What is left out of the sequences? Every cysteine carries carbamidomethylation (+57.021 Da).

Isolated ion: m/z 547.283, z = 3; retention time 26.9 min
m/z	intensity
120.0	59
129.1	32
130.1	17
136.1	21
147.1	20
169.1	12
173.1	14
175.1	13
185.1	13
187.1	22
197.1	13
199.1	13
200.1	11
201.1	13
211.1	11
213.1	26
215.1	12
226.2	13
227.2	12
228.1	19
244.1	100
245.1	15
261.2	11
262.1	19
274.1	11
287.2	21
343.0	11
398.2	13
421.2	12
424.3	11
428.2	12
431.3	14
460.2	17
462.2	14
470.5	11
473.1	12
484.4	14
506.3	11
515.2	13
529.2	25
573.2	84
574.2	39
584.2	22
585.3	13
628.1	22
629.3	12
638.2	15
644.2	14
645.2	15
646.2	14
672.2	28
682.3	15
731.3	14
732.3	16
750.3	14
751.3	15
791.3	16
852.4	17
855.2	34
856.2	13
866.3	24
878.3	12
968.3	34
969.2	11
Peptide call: DDM[Oxidation]HILNLVLTDPK
Assignment confidence: secure, 99%
Formula: C71H118N18O24S
Intensity explained: 38%
Bond coverage: 7 of 13
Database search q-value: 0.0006
Taxon: Drosophila melanogaster
Order taken from the database: D1-I5, L6-N7, T11-D12
Interpreted peaks:
y1+ 147.1
y2+ 244.1
y4+ 460.2
y5+ 573.2
y5++ 287.2
y6+ 672.2
b5+ 628.1
b7+ 855.2
b7++ 428.2
b8+ 968.3
y1-H2O+ 129.1
y5+ iso1 574.2
b7+ iso1 856.2
b8+ iso1 969.2

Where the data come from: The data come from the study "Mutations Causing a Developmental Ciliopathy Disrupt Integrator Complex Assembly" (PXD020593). The study covers Drosophila melanogaster and Homo sapiens. Experimental condition: strain: S2. Protein digestion was performed with trypsin. Measurements were performed with Orbitrap Fusion as the instrument. MS2 resolution: low (0.5 m/z tolerance).